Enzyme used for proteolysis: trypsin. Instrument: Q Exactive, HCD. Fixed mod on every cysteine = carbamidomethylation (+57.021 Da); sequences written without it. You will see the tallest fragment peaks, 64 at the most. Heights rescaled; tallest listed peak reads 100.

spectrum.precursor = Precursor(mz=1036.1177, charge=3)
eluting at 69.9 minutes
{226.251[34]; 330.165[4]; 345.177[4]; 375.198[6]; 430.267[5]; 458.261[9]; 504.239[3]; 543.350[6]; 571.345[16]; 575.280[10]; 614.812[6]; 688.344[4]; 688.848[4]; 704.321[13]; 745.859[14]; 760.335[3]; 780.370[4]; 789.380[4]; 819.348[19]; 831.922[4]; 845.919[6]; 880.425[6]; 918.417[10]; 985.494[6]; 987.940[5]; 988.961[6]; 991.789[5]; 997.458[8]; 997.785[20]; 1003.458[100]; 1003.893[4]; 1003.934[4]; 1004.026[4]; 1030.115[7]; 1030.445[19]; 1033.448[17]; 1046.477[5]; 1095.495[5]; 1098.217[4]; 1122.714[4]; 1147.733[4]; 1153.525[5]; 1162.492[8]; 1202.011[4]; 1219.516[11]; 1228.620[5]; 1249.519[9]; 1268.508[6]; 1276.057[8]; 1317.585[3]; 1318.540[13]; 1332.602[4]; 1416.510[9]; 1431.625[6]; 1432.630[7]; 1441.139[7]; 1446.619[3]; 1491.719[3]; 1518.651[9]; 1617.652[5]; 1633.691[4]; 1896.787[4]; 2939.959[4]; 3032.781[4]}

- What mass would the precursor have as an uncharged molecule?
  In daltons, 3105.331, from (m/z − 1.00728) × 3.

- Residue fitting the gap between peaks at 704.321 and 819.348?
  The distance between the peaks is 115.027, which fits the residue mass of aspartate (D), 115.027.

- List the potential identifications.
  KSEIIGNQDKDFDSIS(ph)SEDVDEAEAER - very high

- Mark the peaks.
    330.165 int(SEI)
  345.177 b3+
  375.198 y3+
  430.267 a4+
  458.261 b4+
  504.239 y4+
  543.350 a5+
  571.345 b5+
  575.280 y5+
  614.812 b11++
  688.344 b12++
  688.848 b12++ M+1
  704.321 y6+
  745.859 b13++
  780.370 b14-H2O++
  789.380 b14++
  819.348 y7+
  845.919 b15++
  880.425 b16-H3PO4++
  918.417 y8+
  985.494 b9+
  1003.458 prec-H3PO4+++
  1030.115 prec-H2O+++
  1030.445 prec-NH3+++
  1033.448 y9+
  1162.492 y10+
  1202.011 b21++
  1219.516 y22-H3PO4++
  1228.620 b11+
  1249.519 y11+
  1268.508 y22++
  1276.057 y23-H3PO4++
  1317.585 b24-H3PO4++
  1318.540 y12-H3PO4+
  1332.602 y24-H3PO4++
  1416.510 y12+
  1431.625 y13-H3PO4+
  1432.630 y13-H3PO4+ M+1
  1518.651 y14-H3PO4+
  1633.691 y15-H3PO4+

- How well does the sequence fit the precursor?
  The computed m/z is 1036.1173; the error is therefore +0.4 ppm.